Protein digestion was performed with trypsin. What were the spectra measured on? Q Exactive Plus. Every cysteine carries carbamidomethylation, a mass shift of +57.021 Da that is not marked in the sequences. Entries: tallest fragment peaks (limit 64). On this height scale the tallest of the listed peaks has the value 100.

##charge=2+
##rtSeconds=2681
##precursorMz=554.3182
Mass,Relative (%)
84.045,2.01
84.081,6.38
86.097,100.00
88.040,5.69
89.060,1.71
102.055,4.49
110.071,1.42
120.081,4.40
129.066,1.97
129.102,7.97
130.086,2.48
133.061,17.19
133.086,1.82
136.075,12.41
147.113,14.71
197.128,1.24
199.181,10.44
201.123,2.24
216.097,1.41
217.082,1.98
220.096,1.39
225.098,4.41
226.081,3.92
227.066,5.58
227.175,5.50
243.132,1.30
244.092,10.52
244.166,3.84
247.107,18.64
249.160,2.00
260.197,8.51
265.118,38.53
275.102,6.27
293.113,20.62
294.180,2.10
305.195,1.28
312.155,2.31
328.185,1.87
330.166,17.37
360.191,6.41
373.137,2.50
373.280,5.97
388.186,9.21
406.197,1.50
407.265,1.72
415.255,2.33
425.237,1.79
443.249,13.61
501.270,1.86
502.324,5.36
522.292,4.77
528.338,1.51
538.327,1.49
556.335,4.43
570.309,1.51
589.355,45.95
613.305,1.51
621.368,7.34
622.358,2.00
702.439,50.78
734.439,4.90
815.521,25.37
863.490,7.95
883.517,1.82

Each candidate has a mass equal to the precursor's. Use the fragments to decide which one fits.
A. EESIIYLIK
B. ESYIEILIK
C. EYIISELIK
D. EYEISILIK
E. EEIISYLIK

C, peptide EYIISELIK. b and y ions matched to peaks: 3 for A, 4 for B, 9 for C, 5 for D and 3 for E.

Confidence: confident
Assigned peaks: y1 147.113, y2 260.197, y3 373.280, y4 502.324, y5 589.355, y6 702.439, y7 815.521, b2 293.113, b3 406.197, y1-H2O 129.102, y1-NH3 130.086, b2-H2O 275.102, b3-H2O 388.186, b4-H2O 501.270, a1 102.055, a2 265.118, internal II-CO 199.181, internal IS 201.123, internal SE 217.082, internal II 227.175, internal EL 243.132, internal ISE-H2O 312.155, internal ISE 330.166, internal IISE 443.249, imm E-H2O 84.045, imm K-NH3 84.081, imm L/I 86.097, imm Y 136.075
Another precursor seems to contribute: DQELVDLFK, 2+, precursor 553.79. Ions: b2 244.092, y2 294.180, b3 373.137, y3 407.265, y4 522.292, y6 734.439, y7 863.490